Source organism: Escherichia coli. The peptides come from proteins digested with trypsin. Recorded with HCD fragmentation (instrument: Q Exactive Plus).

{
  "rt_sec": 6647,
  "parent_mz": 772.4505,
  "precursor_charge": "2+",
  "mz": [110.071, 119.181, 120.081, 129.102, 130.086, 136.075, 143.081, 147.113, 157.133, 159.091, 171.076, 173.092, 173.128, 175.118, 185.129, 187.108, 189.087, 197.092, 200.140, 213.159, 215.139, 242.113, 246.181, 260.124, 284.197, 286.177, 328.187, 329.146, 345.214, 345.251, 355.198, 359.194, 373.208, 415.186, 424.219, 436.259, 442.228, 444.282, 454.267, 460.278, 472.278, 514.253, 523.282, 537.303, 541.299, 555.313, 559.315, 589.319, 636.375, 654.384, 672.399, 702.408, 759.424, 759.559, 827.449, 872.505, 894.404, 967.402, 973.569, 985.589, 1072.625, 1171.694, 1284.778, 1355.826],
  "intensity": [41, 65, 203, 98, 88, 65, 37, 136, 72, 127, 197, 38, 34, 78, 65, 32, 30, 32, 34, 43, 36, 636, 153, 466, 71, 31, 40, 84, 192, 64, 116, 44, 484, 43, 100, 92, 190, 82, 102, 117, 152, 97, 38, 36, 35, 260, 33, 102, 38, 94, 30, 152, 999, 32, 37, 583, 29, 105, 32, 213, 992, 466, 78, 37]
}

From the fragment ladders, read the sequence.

The precursor, m/z 772.4505 with charge state 2+, has neutral mass 1542.886 Da.

y series, C-terminal residue first, counted from water plus a proton (19.018):
y1 147.113: +128.095 = K
y2 246.181: +99.068 = V
y3 345.251: +99.070 = V
y4 460.278: +115.027 = D
y5 589.319: +129.041 = E
y6 702.408: +113.089 = L/I
y7 759.424: +57.016 = G
y8 872.505: +113.081 = L/I
y9 985.589: +113.084 = L/I
y10 1072.625: +87.036 = S
y11 1171.694: +99.069 = V
y12 1284.778: +113.084 = L/I
y13 1355.826: +71.048 = A
From the final y ion to the full peptide (MH+): 188.07 = a gap that fits G + M, or S + T (order open)

The b ladder begins at 1.007 (a proton) and is read from the N-terminus:
b2 189.087: +188.080 = a gap that fits G + M, or S + T (order open)
b3 260.124: +71.037 = A
b4 373.208: +113.084 = L/I
b5 472.278: +99.070 = V
b6 559.315: +87.037 = S
b7 672.399: +113.084 = L/I

These singly charged ions give only part of the sequence: (188.080 Da)ALVSLLGLEDVVK. I and L are not distinguished.

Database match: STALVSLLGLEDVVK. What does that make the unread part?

Gap 188.080 -> ST (188.080)
The whole peptide comes to 1542.887 Da, against 1542.886 measured.

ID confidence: 99%
Annotated peaks:
m/z 759.424: y7
m/z 1072.625: y10
m/z 242.113: b3-H2O
m/z 872.505: y8
m/z 373.208: b4
m/z 1171.694: y11
m/z 260.124: b3
m/z 985.589: y9
m/z 171.076: b2-H2O
m/z 345.214: a4
m/z 246.181: y2
m/z 472.278: b5
m/z 702.408: y6
m/z 147.113: y1
m/z 460.278: y4
m/z 355.198: b4-H2O
m/z 589.319: y5
m/z 454.267: b5-H2O
m/z 129.102: y1-H2O
m/z 654.384: b7-H2O
m/z 130.086: y1-NH3
m/z 444.282: a5
m/z 1284.778: y12
m/z 157.133: AL-CO internal
m/z 284.197: ALV internal
m/z 185.129: AL internal
m/z 345.251: y3
m/z 213.159: LV internal
m/z 415.186: GLED internal
m/z 173.092: TA internal
m/z 1355.826: y13
m/z 541.299: b6-H2O
m/z 559.315: b6
m/z 187.108: VS internal
m/z 286.177: TAL internal
m/z 189.087: b2
m/z 672.399: b7